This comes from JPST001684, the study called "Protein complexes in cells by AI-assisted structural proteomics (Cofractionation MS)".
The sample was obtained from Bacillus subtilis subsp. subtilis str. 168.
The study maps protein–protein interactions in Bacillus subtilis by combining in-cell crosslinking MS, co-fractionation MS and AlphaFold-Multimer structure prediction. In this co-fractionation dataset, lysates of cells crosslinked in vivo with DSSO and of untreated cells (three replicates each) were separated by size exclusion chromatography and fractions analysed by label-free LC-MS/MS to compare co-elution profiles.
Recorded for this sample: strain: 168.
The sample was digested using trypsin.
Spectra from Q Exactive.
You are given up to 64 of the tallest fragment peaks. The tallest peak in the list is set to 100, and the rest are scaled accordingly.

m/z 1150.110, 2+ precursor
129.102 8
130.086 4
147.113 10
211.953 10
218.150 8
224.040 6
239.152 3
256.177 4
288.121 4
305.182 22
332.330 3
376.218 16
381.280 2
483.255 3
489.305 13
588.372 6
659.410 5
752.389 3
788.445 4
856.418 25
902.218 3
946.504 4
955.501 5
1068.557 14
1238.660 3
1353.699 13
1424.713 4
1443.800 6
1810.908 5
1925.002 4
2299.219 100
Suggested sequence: VRQEVEDVIGLDASEAVLASAK
Confidence in the match: confident, 99%
PTMs: none | Elemental formula: C98H167N27O36 | Monoisotopic mass: 2298.2067 Da | Intensity explained: 89% | Backbone bonds with an ion: 15 of 21 | Protein match: Elongation factor 4 (lepA, P37949) | Position in protein: 153-174 | Species: Bacillus subtilis | Neutral mass: 2298.205 Da
Ion assignments: 129.10 y1-H2O, 130.09 y1-NH3, 147.11 y1, 218.15 y2, 239.15 b2-NH3, 256.18 b2, 288.12 ASE internal, 305.18 y3, 376.22 y4, 489.31 y5, 588.37 y6, 659.41 y7, 788.45 y8, 856.42 b7, 946.50 y10, 955.50 b8, 1068.56 b9, 1238.66 b11, 1353.70 b12, 1424.71 b13, 1443.80 y15, 1810.91 b17, 2299.22 parent